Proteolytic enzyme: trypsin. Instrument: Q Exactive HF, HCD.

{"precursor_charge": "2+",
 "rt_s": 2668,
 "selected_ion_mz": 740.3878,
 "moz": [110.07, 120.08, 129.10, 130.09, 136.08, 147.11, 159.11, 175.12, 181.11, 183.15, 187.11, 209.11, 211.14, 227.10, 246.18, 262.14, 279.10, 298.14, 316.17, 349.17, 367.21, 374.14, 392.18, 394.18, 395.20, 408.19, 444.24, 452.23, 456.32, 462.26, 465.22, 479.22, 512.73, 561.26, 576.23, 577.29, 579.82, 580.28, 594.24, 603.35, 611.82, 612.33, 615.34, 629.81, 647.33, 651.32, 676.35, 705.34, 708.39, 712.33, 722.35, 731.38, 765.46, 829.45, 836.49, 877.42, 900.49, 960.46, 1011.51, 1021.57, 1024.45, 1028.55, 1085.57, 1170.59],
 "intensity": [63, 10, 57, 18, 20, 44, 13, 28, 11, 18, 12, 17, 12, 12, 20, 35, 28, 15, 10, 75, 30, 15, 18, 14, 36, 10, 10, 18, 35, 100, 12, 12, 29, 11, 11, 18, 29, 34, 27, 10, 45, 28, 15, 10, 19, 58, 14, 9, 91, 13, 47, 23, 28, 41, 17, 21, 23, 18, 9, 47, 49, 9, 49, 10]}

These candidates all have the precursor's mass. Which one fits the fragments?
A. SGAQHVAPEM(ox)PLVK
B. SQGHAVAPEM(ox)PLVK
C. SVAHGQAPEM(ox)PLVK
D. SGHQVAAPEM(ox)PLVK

SVAHGQAPEM(ox)PLVK, listed as C. For the b and y ions, the match counts are 12 for A, 12 for B, 19 for C and 12 for D.

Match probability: 0.99
Peak labels: 708.39 is p-CH4SO 2+, 110.07 is immonium H, 651.32 is b7, 129.10 is y1-H2O, 1085.57 is y10, 1024.45 is b10, 1021.57 is y10-CH4SO, 611.82 is y11 2+, 147.11 is y1, 829.45 is y7, 395.20 is b4, 456.32 is y4, 580.28 is b6, 367.21 is a4, 579.82 is y11-CH4SO 2+, 512.73 is b10 2+, 765.46 is y7-CH4SO, 900.49 is y8, 731.38 is p-H2O 2+, 877.42 is b9, 246.18 is y2, 647.33 is y12 2+, 960.46 is b10-CH4SO, 452.23 is b5, 183.15 is PL-CO internal, 130.09 is y1-NH3, 209.11 is AH internal, 836.49 is y8-CH4SO, 298.14 is APE internal, 374.14 is PEM(ox) internal, 615.34 is y12-CH4SO 2+, 394.18 is AHGQ internal, 159.11 is a2, 187.11 is b2, 227.10 is PE internal, 211.14 is PL internal, 181.11 is AH-CO internal, 561.26 is b11 2+, 603.35 is y5, 1170.59 is b12-CH4SO, 1028.55 is y9